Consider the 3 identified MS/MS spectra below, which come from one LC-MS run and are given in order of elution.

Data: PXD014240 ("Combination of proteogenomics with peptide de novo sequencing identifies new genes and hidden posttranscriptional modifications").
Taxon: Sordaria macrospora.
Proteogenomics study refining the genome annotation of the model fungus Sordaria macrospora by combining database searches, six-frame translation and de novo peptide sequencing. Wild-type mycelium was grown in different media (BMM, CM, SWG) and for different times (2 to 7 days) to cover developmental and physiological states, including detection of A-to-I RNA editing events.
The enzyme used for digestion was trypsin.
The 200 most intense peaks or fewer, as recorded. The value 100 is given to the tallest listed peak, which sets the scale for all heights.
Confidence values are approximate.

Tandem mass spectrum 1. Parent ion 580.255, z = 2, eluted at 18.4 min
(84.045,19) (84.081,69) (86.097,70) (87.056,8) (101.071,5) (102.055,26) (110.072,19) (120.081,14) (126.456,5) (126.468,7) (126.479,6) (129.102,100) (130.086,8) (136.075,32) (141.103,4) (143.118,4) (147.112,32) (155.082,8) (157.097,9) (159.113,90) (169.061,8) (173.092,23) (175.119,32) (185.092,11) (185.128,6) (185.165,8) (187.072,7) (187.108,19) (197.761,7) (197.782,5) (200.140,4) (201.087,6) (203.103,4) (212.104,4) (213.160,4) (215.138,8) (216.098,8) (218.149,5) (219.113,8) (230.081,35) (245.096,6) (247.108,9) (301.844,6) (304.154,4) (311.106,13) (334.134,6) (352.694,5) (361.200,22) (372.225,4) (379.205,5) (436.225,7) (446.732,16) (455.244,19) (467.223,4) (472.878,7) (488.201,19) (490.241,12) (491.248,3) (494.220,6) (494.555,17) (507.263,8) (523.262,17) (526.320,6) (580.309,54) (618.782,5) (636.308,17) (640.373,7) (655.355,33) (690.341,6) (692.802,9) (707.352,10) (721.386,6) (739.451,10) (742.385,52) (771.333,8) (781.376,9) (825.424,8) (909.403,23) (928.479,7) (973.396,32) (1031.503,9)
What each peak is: 175.119 y1, 379.205 y3, 436.225 y4, 523.262 y5, 771.333 y7, 973.396 y9, 187.108 b2, 909.403 y9-CH4SO, 159.113 a2, 120.081 Imm-F
Plausible peptides:
#1 SVSDTM[Oxidation]SGFGR [99%]
Backbone bonds with an ion: 6 of 10

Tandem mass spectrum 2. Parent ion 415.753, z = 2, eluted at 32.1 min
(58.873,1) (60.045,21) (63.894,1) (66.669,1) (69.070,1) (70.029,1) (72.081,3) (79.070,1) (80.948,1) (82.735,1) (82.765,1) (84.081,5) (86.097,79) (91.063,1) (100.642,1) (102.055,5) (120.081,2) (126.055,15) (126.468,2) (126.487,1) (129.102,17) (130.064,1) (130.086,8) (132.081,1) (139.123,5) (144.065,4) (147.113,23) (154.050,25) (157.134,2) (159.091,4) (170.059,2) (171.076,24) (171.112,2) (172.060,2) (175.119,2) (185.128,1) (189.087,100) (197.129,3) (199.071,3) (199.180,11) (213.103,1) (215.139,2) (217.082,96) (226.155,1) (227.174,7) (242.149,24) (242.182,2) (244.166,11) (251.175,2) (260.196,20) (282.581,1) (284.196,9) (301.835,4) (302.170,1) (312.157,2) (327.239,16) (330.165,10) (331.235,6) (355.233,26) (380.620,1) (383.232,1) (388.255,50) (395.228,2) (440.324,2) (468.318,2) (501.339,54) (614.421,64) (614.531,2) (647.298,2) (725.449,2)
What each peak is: 147.113 y1, 260.196 y2, 331.235 y3, 388.255 y4, 501.339 y5, 251.175 y5++, 614.421 y6, 217.082 b2, 330.165 b3, 129.102 y1-H2O, 130.086 y1-NH3, 725.449 y7-H2O, 199.071 b2-H2O, 312.157 b3-H2O, 60.045 a1, 189.087 a2, 302.170 a3, 157.134 internal AI-CO, 171.112 internal LG, 185.128 internal AI, 199.180 internal IL-CO, 227.174 internal IL, 242.149 internal LGA, 284.196 internal ILG, 355.233 internal ILGA, 84.081 Imm-K-NH3, 86.097 Imm-L/I, 102.055 Imm-E
Plausible peptides:
#1 SEILGAIK [99%]
Backbone bonds with an ion: 6 of 7

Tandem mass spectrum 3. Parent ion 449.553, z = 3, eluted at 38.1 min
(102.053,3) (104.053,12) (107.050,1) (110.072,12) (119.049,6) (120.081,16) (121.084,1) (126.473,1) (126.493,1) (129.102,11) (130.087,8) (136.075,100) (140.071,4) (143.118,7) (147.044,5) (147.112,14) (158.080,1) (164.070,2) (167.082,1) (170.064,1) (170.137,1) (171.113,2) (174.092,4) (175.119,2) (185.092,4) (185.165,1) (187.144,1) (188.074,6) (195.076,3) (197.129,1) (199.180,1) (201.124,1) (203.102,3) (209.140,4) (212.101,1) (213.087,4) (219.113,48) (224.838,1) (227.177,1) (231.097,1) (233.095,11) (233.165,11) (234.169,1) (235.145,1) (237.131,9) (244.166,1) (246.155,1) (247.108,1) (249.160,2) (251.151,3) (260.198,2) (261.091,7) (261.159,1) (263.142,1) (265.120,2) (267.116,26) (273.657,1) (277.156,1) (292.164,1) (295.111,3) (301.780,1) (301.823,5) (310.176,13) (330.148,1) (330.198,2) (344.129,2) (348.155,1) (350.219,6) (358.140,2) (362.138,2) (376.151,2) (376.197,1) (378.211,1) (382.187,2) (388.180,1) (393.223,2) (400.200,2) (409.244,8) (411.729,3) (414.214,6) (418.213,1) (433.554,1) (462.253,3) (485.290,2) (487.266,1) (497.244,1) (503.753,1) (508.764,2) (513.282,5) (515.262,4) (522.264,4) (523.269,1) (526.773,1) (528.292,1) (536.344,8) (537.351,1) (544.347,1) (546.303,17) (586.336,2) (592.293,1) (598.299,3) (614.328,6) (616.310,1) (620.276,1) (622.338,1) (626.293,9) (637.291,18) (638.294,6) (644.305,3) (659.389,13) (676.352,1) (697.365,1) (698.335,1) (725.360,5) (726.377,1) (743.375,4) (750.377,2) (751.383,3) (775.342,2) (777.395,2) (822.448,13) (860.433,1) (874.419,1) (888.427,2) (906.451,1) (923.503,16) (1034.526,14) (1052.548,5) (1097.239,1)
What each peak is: 147.112 y1, 310.176 y2, 409.244 y3, 546.303 y4, 273.657 y4++, 659.389 y5, 330.198 y5++, 822.448 y6, 411.729 y6++, 923.503 y7, 462.253 y7++, 1052.548 y8, 526.773 y8++, 592.293 y9++, 295.111 b2, 129.102 y1-H2O, 130.087 y1-NH3, 292.164 y2-H2O, 528.292 y4-H2O, 1034.526 y8-H2O, 267.116 a2, 203.102 internal ET-CO, 213.087 internal ET-H2O, 231.097 internal ET, 233.095 internal ME-CO, 247.108 internal TY-H2O, 249.160 internal YL-CO, 251.151 internal LH, 261.091 internal ME, 265.120 internal TY, 277.156 internal YL, 344.129 internal MET-H2O, 350.219 internal LHV, 362.138 internal MET, 400.200 internal HVY, 414.214 internal YLH, 513.282 internal YLHV, 515.262 internal TYLH, 104.053 Imm-M, 110.072 Imm-H, 136.075 Imm-Y
Plausible peptides:
#1 YMETYLHVYK [99%]
Backbone bonds with an ion: 9 of 9
Probable second peptide in the scan: FIDEFAR (2+, m/z 449.23): 175.119 y1, 246.155 y2, 261.159 b2, 393.223 y3, 522.264 y4, 637.291 y5, 750.377 y6